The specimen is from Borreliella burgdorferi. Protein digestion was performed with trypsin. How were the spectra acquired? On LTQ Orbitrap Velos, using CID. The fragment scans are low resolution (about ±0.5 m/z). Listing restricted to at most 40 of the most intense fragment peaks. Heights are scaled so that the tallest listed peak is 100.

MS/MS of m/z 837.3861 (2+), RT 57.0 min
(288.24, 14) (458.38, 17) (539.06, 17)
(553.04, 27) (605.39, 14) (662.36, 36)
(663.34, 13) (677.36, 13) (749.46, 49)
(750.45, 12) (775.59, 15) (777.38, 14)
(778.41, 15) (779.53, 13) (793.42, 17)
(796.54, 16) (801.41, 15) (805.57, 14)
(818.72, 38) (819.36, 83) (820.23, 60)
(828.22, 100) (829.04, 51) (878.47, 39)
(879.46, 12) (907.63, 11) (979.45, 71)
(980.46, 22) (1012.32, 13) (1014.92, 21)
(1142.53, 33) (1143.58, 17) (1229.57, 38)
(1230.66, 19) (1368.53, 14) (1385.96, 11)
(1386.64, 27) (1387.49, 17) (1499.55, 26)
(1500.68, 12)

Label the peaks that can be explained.
* 288.24 = y2
* 458.38 = y4
* 605.39 = y5
* 662.36 = y6
* 663.34 = y6 M+1
* 677.36 = b6-H2O
* 749.46 = y7
* 750.45 = y7 M+1
* 778.41 = b7-H2O
* 828.22 = prec-H2O²⁺
* 878.47 = y8
* 879.46 = y8 M+1
* 979.45 = y9
* 980.46 = y9 M+1
* 1012.32 = b9
* 1142.53 = y10
* 1143.58 = y10 M+1
* 1229.57 = y11
* 1230.66 = y11 M+1
* 1368.53 = b13-H2O
* 1386.64 = b13
* 1387.49 = b13 M+1
* 1499.55 = b14
* 1500.68 = b14 M+1

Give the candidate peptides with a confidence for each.
DSELSYTESGM[Oxidation]AVLR (0.99)

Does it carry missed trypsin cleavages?
There are none.

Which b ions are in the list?
b9, b13 and b14.

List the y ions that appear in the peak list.
y2, y4, y5, y6, y7, y8, y9, y10 and y11.